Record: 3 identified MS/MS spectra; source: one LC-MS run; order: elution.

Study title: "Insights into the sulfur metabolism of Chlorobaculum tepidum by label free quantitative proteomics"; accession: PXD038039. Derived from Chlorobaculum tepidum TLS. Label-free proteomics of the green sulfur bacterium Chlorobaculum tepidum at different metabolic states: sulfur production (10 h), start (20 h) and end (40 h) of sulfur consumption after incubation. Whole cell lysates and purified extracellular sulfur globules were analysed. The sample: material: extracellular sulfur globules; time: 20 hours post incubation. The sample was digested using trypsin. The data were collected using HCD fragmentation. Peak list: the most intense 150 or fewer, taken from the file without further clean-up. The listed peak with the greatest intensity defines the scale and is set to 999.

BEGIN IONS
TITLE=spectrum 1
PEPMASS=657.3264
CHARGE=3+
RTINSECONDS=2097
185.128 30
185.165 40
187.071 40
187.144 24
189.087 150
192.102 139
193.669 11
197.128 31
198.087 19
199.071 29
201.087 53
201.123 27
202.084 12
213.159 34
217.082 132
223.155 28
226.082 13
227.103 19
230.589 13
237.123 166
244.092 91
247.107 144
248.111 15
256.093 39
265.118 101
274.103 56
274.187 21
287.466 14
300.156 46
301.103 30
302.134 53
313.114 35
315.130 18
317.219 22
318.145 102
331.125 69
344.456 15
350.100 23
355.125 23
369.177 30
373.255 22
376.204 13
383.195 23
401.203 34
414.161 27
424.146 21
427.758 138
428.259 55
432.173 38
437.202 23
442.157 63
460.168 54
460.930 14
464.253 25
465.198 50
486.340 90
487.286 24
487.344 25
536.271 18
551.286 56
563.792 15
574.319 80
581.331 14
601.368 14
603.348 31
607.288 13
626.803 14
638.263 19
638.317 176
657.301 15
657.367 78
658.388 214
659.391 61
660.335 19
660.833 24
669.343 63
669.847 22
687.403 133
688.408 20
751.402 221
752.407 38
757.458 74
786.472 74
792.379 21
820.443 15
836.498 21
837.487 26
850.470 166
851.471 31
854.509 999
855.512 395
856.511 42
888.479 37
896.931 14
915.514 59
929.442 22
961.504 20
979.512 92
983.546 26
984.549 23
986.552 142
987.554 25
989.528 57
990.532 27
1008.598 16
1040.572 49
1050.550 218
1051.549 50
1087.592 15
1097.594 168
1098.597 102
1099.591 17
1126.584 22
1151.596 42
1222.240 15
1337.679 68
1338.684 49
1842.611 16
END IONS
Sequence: LASDM[Oxidation]VPNHTGIDSELVR (probable, 90%)
Mods: oxidation on M5; Theoretical neutral mass: 1968.9575 Da; Share of listed intensity explained: 7%; Backbone bonds with an ion: 8 of 17
Ions assigned: 274.187 is y2, 603.348 is y5, 888.479 is y8, 989.528 is y9, 1126.584 is y10, 563.792 is y10++, 1337.679 is y12, 669.343 is y12++, 185.128 is b2, 626.803 is b12++, 660.335 is y12-H2O++, 660.833 is y12-NH3++, 369.177 is b4-H2O, 669.847 is y12++ 13C, 990.532 is y9 13C, 1338.684 is y12 13C
Looks chimeric with: YTAEVLSSM[Oxidation]GLK, 2+, precursor 657.84. Ions: 265.118 is b2, 317.219 is y3, 464.253 is y4, 465.198 is b4, 551.286 is y5, 638.317 is y6, 751.402 is y7, 850.470 is y8, 979.512 is y9, 1050.550 is y10, 1151.596 is y11

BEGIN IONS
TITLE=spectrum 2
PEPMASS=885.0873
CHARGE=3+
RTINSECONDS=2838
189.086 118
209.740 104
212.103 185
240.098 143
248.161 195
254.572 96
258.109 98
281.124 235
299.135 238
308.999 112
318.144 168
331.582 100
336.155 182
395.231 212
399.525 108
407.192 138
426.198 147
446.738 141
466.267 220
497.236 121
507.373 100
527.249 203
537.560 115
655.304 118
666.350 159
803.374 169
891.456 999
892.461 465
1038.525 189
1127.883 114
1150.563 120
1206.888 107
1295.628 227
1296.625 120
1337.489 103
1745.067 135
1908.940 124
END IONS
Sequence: STFAYDYLPNSVEQFPQAEAFTK (probable, 90%)
Mods: none; Theoretical neutral mass: 2652.2384 Da; Share of listed intensity explained: 74%; Backbone bonds with an ion: 10 of 22
Ions assigned: 248.161 is y2, 395.231 is y3, 466.267 is y4, 666.350 is y6, 891.456 is y8, 1038.525 is y9, 1295.628 is y11, 189.086 is b2, 336.155 is b3, 407.192 is b4, 318.144 is b3-H2O, 212.103 is PN internal, 240.098 is EQ-H2O internal, 258.109 is EQ internal, 281.124 is PNS-H2O internal, 299.135 is PNS internal, 426.198 is PQAE internal, 497.236 is PQAEA internal, 527.249 is PNSVE internal, 655.304 is PNSVEQ internal, 892.461 is y8 13C, 1296.625 is y11 13C

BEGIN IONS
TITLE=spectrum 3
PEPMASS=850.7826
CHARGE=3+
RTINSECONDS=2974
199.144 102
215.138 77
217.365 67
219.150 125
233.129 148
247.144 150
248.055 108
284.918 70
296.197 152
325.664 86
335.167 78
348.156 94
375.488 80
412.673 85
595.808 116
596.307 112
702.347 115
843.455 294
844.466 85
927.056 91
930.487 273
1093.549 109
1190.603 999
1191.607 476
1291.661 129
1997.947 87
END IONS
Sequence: ITVVDLPGTYSLTPYSPEEIVTR (probable, 90%)
Mods: none; Theoretical neutral mass: 2549.3265 Da; Share of listed intensity explained: 70%; Backbone bonds with an ion: 6 of 22
Ions assigned: 843.455 is y7, 930.487 is y8, 1093.549 is y9, 1190.603 is y10, 595.808 is y10++, 1291.661 is y11, 215.138 is b2, 296.197 is b3-H2O, 199.144 is VV internal, 348.156 is PYS internal, 596.307 is y10++ 13C, 844.466 is y7 13C, 1191.607 is y10 13C